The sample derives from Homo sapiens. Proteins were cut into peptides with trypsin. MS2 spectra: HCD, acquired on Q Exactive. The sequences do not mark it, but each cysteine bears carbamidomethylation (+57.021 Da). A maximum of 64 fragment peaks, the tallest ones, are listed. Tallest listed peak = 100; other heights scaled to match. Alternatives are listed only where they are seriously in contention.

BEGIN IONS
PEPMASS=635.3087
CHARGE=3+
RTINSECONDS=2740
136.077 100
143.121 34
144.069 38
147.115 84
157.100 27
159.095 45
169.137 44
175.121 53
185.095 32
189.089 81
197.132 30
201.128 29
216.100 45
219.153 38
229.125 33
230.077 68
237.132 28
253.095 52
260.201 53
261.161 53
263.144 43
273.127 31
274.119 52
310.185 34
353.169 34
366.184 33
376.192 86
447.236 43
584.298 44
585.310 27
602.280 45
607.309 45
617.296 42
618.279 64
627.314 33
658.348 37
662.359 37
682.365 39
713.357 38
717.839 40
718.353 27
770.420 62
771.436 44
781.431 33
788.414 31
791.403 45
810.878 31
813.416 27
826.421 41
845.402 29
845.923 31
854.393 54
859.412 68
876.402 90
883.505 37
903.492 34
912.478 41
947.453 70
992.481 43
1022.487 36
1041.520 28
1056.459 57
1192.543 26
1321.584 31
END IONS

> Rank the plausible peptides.
VPSWLENMAYEHHYK
Est. probability: 0.99

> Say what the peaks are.
imm. Y (136.077) | y1+ (147.115) | imm. W (159.095) | a2+ (169.137) | b2+ (197.132) | y2+ (310.185) | y3+ (447.236) | y4+ (584.298) | y14+++ (602.280) | y11++ (717.839) | y12++ (810.878) | b7+ (826.421) | y13++ (854.393) | y6+ (876.402) | y7+ (947.453) | y9+ (1192.543) | y10+ (1321.584)